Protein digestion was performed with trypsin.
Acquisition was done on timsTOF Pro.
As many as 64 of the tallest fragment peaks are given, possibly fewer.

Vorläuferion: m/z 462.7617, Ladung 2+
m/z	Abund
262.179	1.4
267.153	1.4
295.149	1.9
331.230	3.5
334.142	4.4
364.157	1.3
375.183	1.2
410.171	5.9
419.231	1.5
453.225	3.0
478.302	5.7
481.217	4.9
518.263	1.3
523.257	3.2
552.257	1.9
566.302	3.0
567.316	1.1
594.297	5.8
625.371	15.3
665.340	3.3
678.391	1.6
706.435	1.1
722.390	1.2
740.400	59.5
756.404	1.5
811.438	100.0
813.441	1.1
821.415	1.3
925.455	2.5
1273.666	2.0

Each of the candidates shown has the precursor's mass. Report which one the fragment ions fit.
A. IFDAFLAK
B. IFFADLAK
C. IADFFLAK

IADFFLAK, listed as C. Matched b and y ion counts: 4 for A, 3 for B and 6 for C.

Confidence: near certain
Peak annotations:
y3	331.230
int ADF	334.142
int DFF	410.171
y4	478.302
int DFFL	523.257
a5	566.302
b5	594.297
y5	625.371
y6-H2O	722.390
y6	740.400
y7	811.438